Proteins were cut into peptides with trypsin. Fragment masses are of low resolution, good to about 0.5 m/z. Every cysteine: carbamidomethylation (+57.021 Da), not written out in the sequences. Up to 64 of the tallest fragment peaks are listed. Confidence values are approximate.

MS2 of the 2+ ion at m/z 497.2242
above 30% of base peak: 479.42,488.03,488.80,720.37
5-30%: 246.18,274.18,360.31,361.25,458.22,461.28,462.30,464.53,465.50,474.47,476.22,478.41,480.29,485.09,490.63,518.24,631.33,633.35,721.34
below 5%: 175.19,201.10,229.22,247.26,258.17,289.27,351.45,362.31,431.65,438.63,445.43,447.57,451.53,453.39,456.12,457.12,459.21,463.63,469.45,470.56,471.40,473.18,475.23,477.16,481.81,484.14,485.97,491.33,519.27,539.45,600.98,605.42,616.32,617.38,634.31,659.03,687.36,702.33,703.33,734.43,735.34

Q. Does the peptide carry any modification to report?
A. No modifications to list.

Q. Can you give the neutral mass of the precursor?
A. Evaluating 2 × (m/z − 1.00728) gives 992.434 Da.

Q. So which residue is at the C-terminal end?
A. R, that is, arginine.

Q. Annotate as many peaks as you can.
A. parent-H2O²⁺ at 488.03, y7 at 720.37, a2 at 246.18, y7 isotope at 721.34, b2 at 274.18, b3 at 361.25, y5 at 518.24, y6 at 633.35, b4 at 476.22, y3 at 360.31, y4 at 461.28, b4-H2O at 458.22, y7-H2O at 702.33, b4 isotope at 477.16, y5 isotope at 519.27, b7-H2O at 687.36, b3 isotope at 362.31, y2 at 289.27, y1 at 175.19

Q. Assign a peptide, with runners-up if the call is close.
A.
1. CLSDGTANR (0.99)

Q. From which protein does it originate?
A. receptor protein-tyrosine kinase (EGFR, A0A059PB47), residues 671 to 679 (not unique: other genes encoding it, 2).